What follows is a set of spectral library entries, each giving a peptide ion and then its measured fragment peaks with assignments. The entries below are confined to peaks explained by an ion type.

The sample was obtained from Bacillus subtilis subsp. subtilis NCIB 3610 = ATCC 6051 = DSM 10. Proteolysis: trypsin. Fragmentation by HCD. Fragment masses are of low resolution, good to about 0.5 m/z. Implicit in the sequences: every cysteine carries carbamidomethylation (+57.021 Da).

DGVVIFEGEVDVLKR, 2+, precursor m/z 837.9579
244.2 = 0.151 (a3)
272.1 = 1.000 (b3)
303.3 = 0.082 (y2)
343.2 = 0.102 (a4)
353.1 = 0.059 (b4-18)
371.1 = 0.661 (b4)
372.2 = 0.145 (b4 13C)
416.2 = 0.142 (y3)
456.2 = 0.063 (a5)
466.2 = 0.054 (b5-18)
484.2 = 0.121 (b5)
515.3 = 0.335 (y4)
596.3 = 0.131 (y10^2)
630.1 = 0.095 (y5)
652.8 = 0.152 (y11^2)
702.5 = 0.109 (y12^2)
729.3 = 0.113 (y6)
858.3 = 0.073 (y7)
915.5 = 0.588 (y8)
916.7 = 0.102 (y8 13C)
1044.4 = 0.447 (y9)
1191.6 = 0.780 (y10)
1192.6 = 0.354 (y10 13C)
Assignment confidence: confident

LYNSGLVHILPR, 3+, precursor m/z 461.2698
249.2 = 0.771 (a2)
259.1 = 0.161 (b2-18)
272.2 = 0.227 (y2)
277.2 = 0.136 (b2)
318.3 = 0.335 (y5^2)
367.9 = 0.161 (y6^2)
385.3 = 0.269 (y3)
386.2 = 0.052 (y3 13C)
424.3 = 0.039 (y7^2)
453.0 = 0.228 (y8^2)
496.5 = 0.325 (y9^2)
498.2 = 0.338 (y4)
553.5 = 0.757 (y10^2)
617.3 = 0.055 (y5-18)
618.4 = 0.021 (y5-18 13C)
626.3 = 0.134 (y11-17^2 or y11-18^2)
635.2 = 1.000 (y5)
636.3 = 0.130 (y5 13C)
734.4 = 0.304 (y6)
735.4 = 0.112 (y6 13C)
847.5 = 0.062 (y7)
848.5 = 0.020 (y7 13C)
884.4 = 0.023 (b8)
904.5 = 0.133 (y8)
905.6 = 0.063 (y8 13C)
991.5 = 0.093 (y9)
992.6 = 0.055 (y9 13C)
997.6 = 0.021 (b9)
Assignment confidence: confident

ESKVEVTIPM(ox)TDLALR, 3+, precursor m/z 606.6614
345.1 = 0.079 (b3)
359.1 = 0.089 (y3)
434.7 = 0.199 (b8-18^2)
457.7 = 0.201 (y8-18^2)
466.9 = 1.000 (y8^2)
472.3 = 0.203 (y4)
688.4 = 0.276 (y6)
773.2 = 0.136 (b7)
835.4 = 0.090 (y7)
868.4 = 0.333 (b8-18)
869.5 = 0.129 (b8-18 13C)
932.3 = 0.262 (y8)
933.3 = 0.078 (y8 13C)
Assignment confidence: confident

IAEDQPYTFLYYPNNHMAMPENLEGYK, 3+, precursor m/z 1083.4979
314.1 = 0.362 (b3)
367.2 = 0.663 (y3)
368.1 = 0.195 (y3 13C)
429.1 = 0.614 (b4)
430.1 = 0.206 (b4 13C)
496.1 = 0.235 (y4)
557.3 = 0.287 (b5)
723.2 = 0.235 (y6)
724.0 = 0.137 (y6 13C)
767.3 = 0.376 (y13^2)
949.4 = 1.000 (y8)
950.4 = 0.742 (y8 13C)
954.5 = 0.201 (y16^2)
1151.5 = 0.324 (y10)
Assignment confidence: confident

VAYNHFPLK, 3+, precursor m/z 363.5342
260.2 = 0.287 (y2)
321.3 = 0.190 (y5^2)
339.2 = 0.086 (y3-18)
357.2 = 1.000 (y3)
358.2 = 0.224 (y3 13C)
378.3 = 0.305 (y6^2)
415.1 = 0.303 (b7^2)
459.8 = 0.452 (y7^2)
495.4 = 0.581 (y8^2)
504.2 = 0.519 (y4)
505.2 = 0.106 (y4 13C)
585.1 = 0.048 (b5)
641.2 = 0.227 (y5)
642.2 = 0.113 (y5 13C)
755.3 = 0.389 (y6)
756.3 = 0.132 (y6 13C)
Assignment confidence: confident